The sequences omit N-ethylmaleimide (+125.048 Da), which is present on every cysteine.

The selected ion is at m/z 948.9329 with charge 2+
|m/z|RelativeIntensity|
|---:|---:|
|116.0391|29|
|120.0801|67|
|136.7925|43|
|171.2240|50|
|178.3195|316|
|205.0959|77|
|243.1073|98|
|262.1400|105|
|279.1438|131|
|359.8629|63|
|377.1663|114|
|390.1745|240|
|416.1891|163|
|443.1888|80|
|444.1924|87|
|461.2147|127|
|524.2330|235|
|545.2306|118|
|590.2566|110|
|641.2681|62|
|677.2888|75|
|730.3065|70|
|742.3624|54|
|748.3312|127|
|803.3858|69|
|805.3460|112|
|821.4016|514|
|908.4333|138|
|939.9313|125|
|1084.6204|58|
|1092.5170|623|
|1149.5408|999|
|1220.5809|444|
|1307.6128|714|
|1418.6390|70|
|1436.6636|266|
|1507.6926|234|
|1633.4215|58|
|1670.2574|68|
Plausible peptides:
#1 FGGQAESAGPSSPSLFDDK, probability 99%
PTMs: none
Calculated mass: 1895.8537 Da
Share of listed intensity explained: 82%
Bond coverage: 12 of 18
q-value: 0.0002
Precursor neutral mass: 1895.851 Da
Order not fixed by the main ion series: F1-G2, G3-Q4, P10-S11, P13-L15, D18-K19
Ions assigned: {"Imm-F": 120.0801, "b2": 205.0959, "GGQ internal": 243.1073, "y2": 262.1400, "y3": 377.1663, "b4": 390.1745, "b5-NH3": 444.1924, "b5": 461.2147, "y4": 524.2330, "b6": 590.2566, "b7": 677.2888, "b8-H2O": 730.3065, "b8": 748.3312, "y7-H2O": 803.3858, "b9": 805.3460, "y7": 821.4016, "y8": 908.4333, "p-H2O^2": 939.9313, "y10": 1092.5170, "y11": 1149.5408, "y12": 1220.5809, "y13": 1307.6128, "y14-H2O": 1418.6390, "y14": 1436.6636, "y15": 1507.6926}

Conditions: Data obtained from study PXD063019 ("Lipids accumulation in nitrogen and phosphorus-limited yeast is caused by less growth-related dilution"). The study covers Yarrowia lipolytica and Rhodotorula toruloides. Recorded for this sample: strain: IFO0880; material: cells; method: label-free data-dependent acquisition, Orbitrap Fusion Lumos. The protease here was trypsin. Acquired with HCD fragmentation.